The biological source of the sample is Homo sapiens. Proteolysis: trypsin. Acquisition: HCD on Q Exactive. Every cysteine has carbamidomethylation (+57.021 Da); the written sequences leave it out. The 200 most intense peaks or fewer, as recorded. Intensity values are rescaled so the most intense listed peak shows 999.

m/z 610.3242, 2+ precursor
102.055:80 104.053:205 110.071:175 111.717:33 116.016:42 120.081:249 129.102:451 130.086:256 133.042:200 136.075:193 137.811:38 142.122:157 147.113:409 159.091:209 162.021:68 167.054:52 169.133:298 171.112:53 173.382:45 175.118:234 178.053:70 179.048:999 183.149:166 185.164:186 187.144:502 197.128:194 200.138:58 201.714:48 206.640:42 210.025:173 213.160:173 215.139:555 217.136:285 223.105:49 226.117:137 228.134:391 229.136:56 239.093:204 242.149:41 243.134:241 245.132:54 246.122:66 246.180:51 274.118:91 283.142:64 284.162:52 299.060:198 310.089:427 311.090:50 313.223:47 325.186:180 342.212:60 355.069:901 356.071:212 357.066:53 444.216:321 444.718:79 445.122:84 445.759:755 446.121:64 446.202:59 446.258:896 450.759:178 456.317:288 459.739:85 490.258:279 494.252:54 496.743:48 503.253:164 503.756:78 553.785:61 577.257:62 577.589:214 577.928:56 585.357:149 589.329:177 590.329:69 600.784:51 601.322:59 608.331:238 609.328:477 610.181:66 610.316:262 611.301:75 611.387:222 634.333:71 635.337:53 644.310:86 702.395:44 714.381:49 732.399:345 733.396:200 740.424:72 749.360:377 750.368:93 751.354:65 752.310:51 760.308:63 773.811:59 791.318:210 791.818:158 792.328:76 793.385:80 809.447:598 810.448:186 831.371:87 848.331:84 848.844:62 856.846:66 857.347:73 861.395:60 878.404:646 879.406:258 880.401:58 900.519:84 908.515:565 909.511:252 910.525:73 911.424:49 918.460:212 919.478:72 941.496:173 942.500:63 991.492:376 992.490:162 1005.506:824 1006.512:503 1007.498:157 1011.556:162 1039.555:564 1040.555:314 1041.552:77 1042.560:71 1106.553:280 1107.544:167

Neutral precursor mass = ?
Take the m/z, subtract 1.00728, multiply what remains by 2, and you get 1218.634 Da.

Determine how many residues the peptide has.
Number of residues: 10.

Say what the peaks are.
imm. E 102.06 | imm. M 104.05 | y1-18 129.10 | y1-17 130.09 | y1 147.11 | imm. W 159.09 | a2 187.14 | b2-18 197.13 | b2 215.14 | y2 246.18 | b3-18 284.16 | y4 456.32 | y7^2 459.74 | y8-18^2 494.25 | y8^2 503.25 | y8^2 isotope 503.76 | y9^2 553.79 | y5 585.36 | precursor-18^2 601.32 | y6-18 714.38 | y6 732.40 | y6 isotope 733.40 | b7 861.40 | y7 918.46 | y8 1005.51 | y8 isotope 1006.51 | y9-64 1042.56 | y9 1106.55

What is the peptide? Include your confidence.
ITSWM(ox)EPIVK (very high)

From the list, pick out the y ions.
y1, y2, y4, y5, y6, y7, y8 and y9.